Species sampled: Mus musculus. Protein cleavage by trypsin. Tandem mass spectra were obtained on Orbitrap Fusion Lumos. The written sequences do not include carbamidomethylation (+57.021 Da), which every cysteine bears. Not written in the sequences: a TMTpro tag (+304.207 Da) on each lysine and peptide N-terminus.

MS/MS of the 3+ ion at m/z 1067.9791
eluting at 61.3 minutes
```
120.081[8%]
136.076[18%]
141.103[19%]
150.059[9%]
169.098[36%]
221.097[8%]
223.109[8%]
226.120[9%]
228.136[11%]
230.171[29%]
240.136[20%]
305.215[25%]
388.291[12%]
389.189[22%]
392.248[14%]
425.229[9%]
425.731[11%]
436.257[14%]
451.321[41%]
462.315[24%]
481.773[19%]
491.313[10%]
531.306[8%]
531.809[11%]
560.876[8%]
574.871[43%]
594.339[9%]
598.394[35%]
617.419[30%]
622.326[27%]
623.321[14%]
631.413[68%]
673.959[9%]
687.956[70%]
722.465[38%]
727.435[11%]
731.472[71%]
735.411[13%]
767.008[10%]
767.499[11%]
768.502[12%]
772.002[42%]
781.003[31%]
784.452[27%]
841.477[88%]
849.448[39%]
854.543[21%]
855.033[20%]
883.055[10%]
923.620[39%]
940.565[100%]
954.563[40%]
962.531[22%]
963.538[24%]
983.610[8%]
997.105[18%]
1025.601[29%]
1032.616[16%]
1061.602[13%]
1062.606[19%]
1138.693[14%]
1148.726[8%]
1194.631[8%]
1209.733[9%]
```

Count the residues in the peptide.
It has 22 residues.

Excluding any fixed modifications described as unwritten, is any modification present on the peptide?
The answer is no.

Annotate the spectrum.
[(451.32, "y1"), (598.39, "y2"), (727.44, "y3"), (784.45, "y4"), (841.48, "y5"), (954.56, "y6"), (1025.60, "y7"), (1138.69, "y8"), (1209.73, "y9"), (392.25, "b1"), (491.31, "b2"), (923.62, "b3"), (462.32, "b3^2"), (1148.73, "b5"), (574.87, "b5^2"), (631.41, "b6^2"), (687.96, "b7^2"), (731.47, "b8^2"), (781.00, "b9^2"), (854.54, "b10^2"), (883.06, "b11^2"), (940.57, "b12^2"), (997.11, "b13^2"), (1032.62, "b14^2"), (722.47, "b8-H2O^2"), (772.00, "b9-H2O^2"), (226.12, "int. PQ"), (228.14, "int. IGG"), (120.08, "imm. F"), (305.22, "cleaved tag")]

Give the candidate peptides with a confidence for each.
SVKPQILSVFGDIALAIGGEFK
Chance of being right: 0.99